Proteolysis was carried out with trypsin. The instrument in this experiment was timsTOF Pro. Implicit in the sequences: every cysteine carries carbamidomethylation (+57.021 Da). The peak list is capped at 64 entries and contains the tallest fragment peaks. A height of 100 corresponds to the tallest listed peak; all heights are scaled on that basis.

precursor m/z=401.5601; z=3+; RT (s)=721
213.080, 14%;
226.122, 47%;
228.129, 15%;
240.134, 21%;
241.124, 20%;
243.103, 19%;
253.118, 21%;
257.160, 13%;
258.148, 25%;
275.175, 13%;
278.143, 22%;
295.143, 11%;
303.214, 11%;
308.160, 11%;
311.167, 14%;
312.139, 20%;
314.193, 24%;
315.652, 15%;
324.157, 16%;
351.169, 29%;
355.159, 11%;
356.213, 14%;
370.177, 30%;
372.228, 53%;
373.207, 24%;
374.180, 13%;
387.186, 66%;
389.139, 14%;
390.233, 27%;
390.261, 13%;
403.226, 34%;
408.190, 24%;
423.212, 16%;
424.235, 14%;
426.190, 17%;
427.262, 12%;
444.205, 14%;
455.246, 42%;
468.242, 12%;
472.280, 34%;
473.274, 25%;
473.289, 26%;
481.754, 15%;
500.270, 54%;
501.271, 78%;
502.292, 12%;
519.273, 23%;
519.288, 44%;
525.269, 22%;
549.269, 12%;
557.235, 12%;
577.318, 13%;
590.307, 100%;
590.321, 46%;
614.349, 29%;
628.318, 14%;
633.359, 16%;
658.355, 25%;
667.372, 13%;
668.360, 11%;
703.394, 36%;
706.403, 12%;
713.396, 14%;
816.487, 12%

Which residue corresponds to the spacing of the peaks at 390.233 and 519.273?
The interval measures 129.040 and matches glutamate (E), residue mass 129.043.

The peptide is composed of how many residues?
Peptide length = 10 residues.

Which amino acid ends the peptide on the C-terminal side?
Residue: lysine (K).

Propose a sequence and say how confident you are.
* KEEIIAEKDK [95%]

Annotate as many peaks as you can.
ion	m/z
y(5)	590.307
y(4)-H2O	501.271
b(3)	387.186
b(4)	500.270
y(3)-H2O	372.228
y(6)	703.394
y(3)	390.233
y(8) 2+	473.274
b(2)	258.148
y(3)-NH3	373.207
y(4)	519.273
b(2)-H2O	240.134
internal-AEKD	444.205
b(6)-NH3	667.372
y(7)	816.487

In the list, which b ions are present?
b2, b3 and b4.

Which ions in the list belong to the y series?
y3, y4, y5, y6, y7 and y8.

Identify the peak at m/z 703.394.
The identity of the m/z 703.394 peak is y(6): the last 6 residues (IAEKDK), charge 1+.

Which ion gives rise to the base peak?
Peak m/z 590.307 -> y(5): the last 5 residues (AEKDK), charge 1+.